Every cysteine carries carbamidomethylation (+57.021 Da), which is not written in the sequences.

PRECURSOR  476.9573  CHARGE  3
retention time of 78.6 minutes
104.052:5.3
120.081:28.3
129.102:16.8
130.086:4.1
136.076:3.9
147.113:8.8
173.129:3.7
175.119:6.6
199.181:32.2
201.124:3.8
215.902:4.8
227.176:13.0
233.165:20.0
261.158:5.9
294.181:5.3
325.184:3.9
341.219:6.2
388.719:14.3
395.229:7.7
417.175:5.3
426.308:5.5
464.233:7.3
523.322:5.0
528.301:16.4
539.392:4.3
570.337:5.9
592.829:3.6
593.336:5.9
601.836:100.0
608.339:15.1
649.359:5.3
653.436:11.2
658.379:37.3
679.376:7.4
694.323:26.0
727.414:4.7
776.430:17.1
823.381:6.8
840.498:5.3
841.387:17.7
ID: LKALINPANVTFK (99%)
Modifications: none; Source protein: Acyl-protein thioesterase 1 (Lypla1, P97823); Species: Mus musculus; Stretches of unproven order: L1-L4, N9-V10
Peak assignments:
104.052:5.3 = ?
120.081:28.3 = F immonium
129.102:16.8 = y1-H2O
130.086:4.1 = y1-NH3
136.076:3.9 = ?
147.113:8.8 = y1
173.129:3.7 = ?
175.119:6.6 = ?
199.181:32.2 = ?
201.124:3.8 = ?
215.902:4.8 = ?
227.176:13.0 = ?
233.165:20.0 = ?
261.158:5.9 = ?
294.181:5.3 = y2
325.184:3.9 = int INP
341.219:6.2 = int LIN
388.719:14.3 = y7 2+
395.229:7.7 = y3
417.175:5.3 = ?
426.308:5.5 = b4
464.233:7.3 = ?
523.322:5.0 = ?
528.301:16.4 = ?
539.392:4.3 = b5
570.337:5.9 = ?
592.829:3.6 = ?
593.336:5.9 = ?
601.836:100.0 = ?
608.339:15.1 = y5
649.359:5.3 = ?
653.436:11.2 = b6
658.379:37.3 = ?
679.376:7.4 = y6
694.323:26.0 = ?
727.414:4.7 = ?
776.430:17.1 = y7
823.381:6.8 = ?
840.498:5.3 = ?
841.387:17.7 = ?

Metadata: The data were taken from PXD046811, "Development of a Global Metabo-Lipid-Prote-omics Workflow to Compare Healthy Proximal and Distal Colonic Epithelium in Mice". This sample is of Mus musculus origin. Sample details: genotype: wild type; health: healthy. The peptides result from digestion with trypsin. Instrument used: Q Exactive HF-X. Fragmentation used: HCD.